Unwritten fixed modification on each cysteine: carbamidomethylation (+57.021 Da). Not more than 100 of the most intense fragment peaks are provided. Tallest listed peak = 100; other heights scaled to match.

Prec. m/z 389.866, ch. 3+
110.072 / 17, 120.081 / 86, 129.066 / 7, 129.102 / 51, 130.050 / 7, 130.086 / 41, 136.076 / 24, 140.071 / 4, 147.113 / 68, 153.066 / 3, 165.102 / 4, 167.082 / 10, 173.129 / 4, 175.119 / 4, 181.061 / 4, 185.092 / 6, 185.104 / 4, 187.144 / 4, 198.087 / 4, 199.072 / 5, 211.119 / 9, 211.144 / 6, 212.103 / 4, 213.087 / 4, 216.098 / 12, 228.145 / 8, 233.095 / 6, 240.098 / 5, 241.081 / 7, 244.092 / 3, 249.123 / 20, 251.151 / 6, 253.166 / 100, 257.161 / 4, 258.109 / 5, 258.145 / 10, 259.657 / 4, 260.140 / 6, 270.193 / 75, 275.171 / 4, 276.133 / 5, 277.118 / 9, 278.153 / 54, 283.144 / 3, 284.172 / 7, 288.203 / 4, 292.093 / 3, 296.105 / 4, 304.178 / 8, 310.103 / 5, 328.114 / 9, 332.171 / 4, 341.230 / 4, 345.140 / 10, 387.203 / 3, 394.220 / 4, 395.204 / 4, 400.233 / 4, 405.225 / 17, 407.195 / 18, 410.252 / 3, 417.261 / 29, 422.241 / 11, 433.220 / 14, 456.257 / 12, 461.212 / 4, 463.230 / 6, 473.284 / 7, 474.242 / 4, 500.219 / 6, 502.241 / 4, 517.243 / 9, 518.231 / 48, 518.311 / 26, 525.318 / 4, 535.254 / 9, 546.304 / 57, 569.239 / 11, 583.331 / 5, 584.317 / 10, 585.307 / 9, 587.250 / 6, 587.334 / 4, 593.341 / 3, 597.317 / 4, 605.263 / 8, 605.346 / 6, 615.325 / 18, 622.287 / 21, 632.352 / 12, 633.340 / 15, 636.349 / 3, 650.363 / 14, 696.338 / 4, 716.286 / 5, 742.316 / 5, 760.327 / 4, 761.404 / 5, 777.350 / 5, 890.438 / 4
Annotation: Imm-F = 120.081, y1-18 = 129.102, y1-17 = 130.086, y1 = 147.113, internal-SQ-18 = 198.087, internal-SQ = 216.098, internal-QE-18 = 240.098, internal-FE-28 = 249.123, b2-17 = 253.166, internal-QE = 258.109, y2-18 = 260.140, b2 = 270.193, internal-FE = 277.118, y2 = 278.153, internal-RF = 304.178, internal-ESQ = 345.140, b3-17 = 400.233, y3 = 407.195, b3 = 417.261, internal-RFE = 433.220, b8-18^2 = 502.241, y4-18 = 517.243, y4-17 = 518.231, a4 = 518.311, y4 = 535.254, b4 = 546.304, y5-17 = 605.263, b5-18 = 615.325, y5 = 622.287, b5 = 633.340, b7 = 890.438
ID: LRFESQEMK
Confidence: high, 99%
Could also be: none
Chemical formula: C50H82N14O16S | Matched intensity: 66% | Bonds covered: 7 of 8 | Protein match: Histone-lysine N-methyltransferase NSD2 (NSD2, O96028) | Location: 98-106 | Taxon: Homo sapiens | Observed mass: 1166.576 Da | Order not shown by the fragments: L1-R2

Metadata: The origin of the sample is Homo sapiens. Conditions of this sample: strain: HEK293T; material: cells; method: Q Exactive, data-dependent MS/MS. Cleavage enzyme: trypsin. Fragmentation | HCD.